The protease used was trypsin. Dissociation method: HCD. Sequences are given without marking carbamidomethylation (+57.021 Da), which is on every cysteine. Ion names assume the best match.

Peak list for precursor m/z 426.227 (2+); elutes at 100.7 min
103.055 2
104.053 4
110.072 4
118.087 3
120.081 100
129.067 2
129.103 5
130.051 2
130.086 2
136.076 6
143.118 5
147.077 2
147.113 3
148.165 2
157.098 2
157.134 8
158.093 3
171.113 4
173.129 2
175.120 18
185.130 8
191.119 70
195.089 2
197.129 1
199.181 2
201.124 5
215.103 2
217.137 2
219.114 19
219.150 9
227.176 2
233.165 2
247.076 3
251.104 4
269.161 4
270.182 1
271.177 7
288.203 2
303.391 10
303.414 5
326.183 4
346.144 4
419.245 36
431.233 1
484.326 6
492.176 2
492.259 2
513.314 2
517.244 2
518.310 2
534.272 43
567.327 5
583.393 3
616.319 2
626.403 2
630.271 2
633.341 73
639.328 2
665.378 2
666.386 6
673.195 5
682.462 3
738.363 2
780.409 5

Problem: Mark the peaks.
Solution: 104.053 [immonium M]; 120.081 [immonium F]; 158.093 [y(1)-17]; 175.120 [y(1)]; 191.119 [a(2)]; 215.103 [internal VD]; 219.114 [b(2)]; 247.076 [internal DM]; 271.177 [y(2)-17]; 288.203 [y(2)]; 346.144 [internal VDM]; 419.245 [y(3)]; 517.244 [y(4)-17]; 534.272 [y(4)]; 616.319 [y(5)-17]; 633.341 [y(5)]; 780.409 [y(6)]

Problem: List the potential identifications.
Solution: AFVDMLR
How sure: 0.99

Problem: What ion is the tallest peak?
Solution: Peak at m/z 120.081, assigned immonium F: the immonium ion of phenylalanine.

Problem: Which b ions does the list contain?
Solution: b2.

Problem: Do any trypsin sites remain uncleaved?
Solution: None present.

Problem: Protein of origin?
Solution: ATP-citrate synthase (Q6AWP8), residues 1044 to 1050 (shared; other genes: 1).